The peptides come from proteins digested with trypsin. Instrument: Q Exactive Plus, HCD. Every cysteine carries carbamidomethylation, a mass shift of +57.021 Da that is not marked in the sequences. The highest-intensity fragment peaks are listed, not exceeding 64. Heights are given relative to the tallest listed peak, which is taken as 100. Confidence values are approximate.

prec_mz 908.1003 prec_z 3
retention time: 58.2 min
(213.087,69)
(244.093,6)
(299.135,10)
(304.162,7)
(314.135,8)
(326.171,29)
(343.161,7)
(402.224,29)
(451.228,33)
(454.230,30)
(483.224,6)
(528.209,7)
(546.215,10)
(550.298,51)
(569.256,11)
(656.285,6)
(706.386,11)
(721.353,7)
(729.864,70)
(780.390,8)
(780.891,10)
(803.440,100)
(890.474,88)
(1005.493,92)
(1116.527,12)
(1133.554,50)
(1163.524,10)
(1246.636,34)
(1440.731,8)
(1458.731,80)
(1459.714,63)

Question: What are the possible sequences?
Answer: SASANDLYNNLTPDLQDSPGVVFER, probability 0.99

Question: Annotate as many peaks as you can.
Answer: {"y2": 304.16, "y3": 451.23, "y4": 550.30, "y6": 706.39, "y7": 803.44, "y7^2+": 402.22, "y8": 890.47, "y9": 1005.49, "y10": 1133.55, "y11": 1246.64, "y13": 1458.73, "y13^2+": 729.86, "y14^2+": 780.39, "b6": 546.22, "b11": 1163.52, "y10-NH3": 1116.53, "y13-H2O": 1440.73, "y13-NH3^2+": 721.35, "b4-H2O": 299.14, "b6-H2O": 528.21, "internal PD": 213.09, "internal QD": 244.09, "internal TPD": 314.14, "internal PDL": 326.17, "internal NDL": 343.16, "internal PDLQ": 454.23, "internal PDLQD": 569.26, "internal PDLQDS": 656.29, "y14^2+ 13C": 780.89}

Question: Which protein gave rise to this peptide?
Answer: Soluble lytic murein transglycosylase SdpA (sdpA, A0A0H3C7P1), residues 247 to 271.

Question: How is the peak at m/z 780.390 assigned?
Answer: The peak at m/z 780.390 is assigned to y14^2+, which represents the last 14 residues (TPDLQDSPGVVFER), charge 2+.

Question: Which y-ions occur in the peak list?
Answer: y2, y3, y4, y6, y7, y8, y9, y10, y11, y13 and y14.